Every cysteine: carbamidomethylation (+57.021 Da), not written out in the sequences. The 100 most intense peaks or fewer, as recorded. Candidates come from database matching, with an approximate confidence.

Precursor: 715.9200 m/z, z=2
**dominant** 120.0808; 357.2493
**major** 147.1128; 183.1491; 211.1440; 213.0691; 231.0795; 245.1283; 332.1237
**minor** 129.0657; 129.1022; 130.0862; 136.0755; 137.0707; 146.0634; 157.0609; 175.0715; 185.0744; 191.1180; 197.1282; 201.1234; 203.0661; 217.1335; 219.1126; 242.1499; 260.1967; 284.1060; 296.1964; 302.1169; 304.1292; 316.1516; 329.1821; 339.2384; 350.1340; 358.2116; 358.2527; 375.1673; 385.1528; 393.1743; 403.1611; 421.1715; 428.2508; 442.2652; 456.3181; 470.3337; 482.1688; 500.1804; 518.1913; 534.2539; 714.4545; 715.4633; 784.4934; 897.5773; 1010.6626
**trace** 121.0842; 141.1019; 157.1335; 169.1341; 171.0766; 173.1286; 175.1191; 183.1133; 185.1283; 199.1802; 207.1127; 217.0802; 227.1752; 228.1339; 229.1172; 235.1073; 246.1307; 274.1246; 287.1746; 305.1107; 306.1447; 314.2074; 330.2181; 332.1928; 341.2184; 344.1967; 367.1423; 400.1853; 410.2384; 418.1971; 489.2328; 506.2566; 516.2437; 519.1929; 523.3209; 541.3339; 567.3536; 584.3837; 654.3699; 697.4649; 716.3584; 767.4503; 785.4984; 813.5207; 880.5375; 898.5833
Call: N[+0.9840]SFALLSLQVPLK
Match probability: 90%
Formula: C67H111N15O19
Intensity explained: 66%
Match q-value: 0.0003
Measured neutral mass: 1429.825 Da
Order not fixed by the main ion series: N1-S2, L8-Q9
Fragment matches: immonium F at 120.0808, immonium F M+1 at 121.0842, y(1)-18 at 129.1022, y(1)-17 at 130.0862, y(1) at 147.1128, int AL-28 at 157.1335, int VP-28 at 169.1341, int LS-28 at 173.1286, a(2) at 175.0715, int LS-18 at 183.1133, int PL-28 at 183.1491, int AL at 185.1283, int FA-28 at 191.1180, int VP at 197.1282, int LL-28 at 199.1802, int LS at 201.1234, b(2) at 203.0661, int SF-28 at 207.1127, int PL at 211.1440, int FA at 219.1126, int LL at 227.1752, int QV at 228.1339, int SF at 235.1073, int LQ at 242.1499, y(2) at 260.1967, int LLS-18 at 296.1964, int SFA at 306.1447, int LLS at 314.2074, int SLQ at 329.1821, b(3)-18 at 332.1237, y(3)-18 at 339.2384, int LQV at 341.2184, b(3) at 350.1340, y(3) at 357.2493, y(3) M+1 at 358.2527, a(4) at 393.1743, b(4)-18 at 403.1611, b(4) at 421.1715, int SLQV at 428.2508, int LSLQ at 442.2652, y(4) at 456.3181, b(5)-18 at 516.2437, b(5) at 534.2539, y(5)-17 at 567.3536, y(6) at 697.4649, y(7) at 784.4934, y(7) M+1 at 785.4984, y(8) at 897.5773, y(8) M+1 at 898.5833, y(9) at 1010.6626

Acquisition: Proteolytic enzyme: trypsin. MS instrument: Q Exactive.